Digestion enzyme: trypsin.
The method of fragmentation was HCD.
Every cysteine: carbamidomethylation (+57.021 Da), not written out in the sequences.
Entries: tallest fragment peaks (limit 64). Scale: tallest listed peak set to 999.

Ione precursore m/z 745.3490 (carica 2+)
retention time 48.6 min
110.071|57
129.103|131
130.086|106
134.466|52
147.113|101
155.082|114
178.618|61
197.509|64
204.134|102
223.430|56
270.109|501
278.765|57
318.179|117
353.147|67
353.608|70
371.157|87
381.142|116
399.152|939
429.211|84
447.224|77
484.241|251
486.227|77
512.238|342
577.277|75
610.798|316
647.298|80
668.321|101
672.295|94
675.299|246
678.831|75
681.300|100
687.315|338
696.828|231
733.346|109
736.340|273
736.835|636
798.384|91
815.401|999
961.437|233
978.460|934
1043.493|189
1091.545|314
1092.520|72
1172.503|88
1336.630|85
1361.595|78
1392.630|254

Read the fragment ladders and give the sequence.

At charge 2+, a precursor m/z of 745.3490 gives a neutral mass of 1488.683 Da.

y ladder, read from the C-terminal end, beginning with water plus a proton (19.018):
y1 147.113: +128.095 = K
y2 204.134: +57.021 = G
y3 318.179: +114.045 = N
y4 447.224: +129.045 = E
y? 815.401: +368.177 = unidentified residues
y? 978.460: +163.059 = Y
y? 1091.545: +113.085 = L/I
y? 1392.630: +301.085 = unidentified residues
What is left from the last y ion to MH+: 97.06 = P

The b ladder begins at 1.007 (a proton) and is read from the N-terminus:
b2 155.082: +154.075 = a gap, perhaps G + P
b3 270.109: +115.027 = D
b4 399.152: +129.043 = E
b5 512.238: +113.086 = L/I
b6 675.299: +163.061 = Y
b? 1043.493: +368.194 = unidentified residues

b 155.082 plus y 1392.630 differs from the neutral mass plus two protons by 57.01 = G

Together the steps give PGDELY(368.194 Da)ENGK, with each open stretch written as its mass. Leu and Ile weigh the same, so both are written L.

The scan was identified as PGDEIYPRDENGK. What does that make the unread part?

Gap 368.194 -> PRD (368.181)
Whole peptide: calculated 1488.684 Da, measured 1488.683.

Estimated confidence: 0.99
Peak labels: 129.103 (y1-H2O), 130.086 (y1-NH3), 147.113 (y1), 155.082 (b2), 204.134 (y2), 270.109 (b3), 318.179 (y3), 371.157 (a4), 381.142 (b4-H2O), 399.152 (b4), 429.211 (y4-H2O), 447.224 (y4), 484.241 (a5), 512.238 (b5), 610.798 (y10^2+), 668.321 (y11^2+), 672.295 (b12^2+), 675.299 (b6), 696.828 (y12^2+), 736.340 (p-H2O^2+), 736.835 (p-NH3^2+), 798.384 (y7-NH3), 815.401 (y7), 961.437 (y8-NH3), 978.460 (y8), 1043.493 (b9), 1091.545 (y9), 1172.503 (b10), 1392.630 (y12)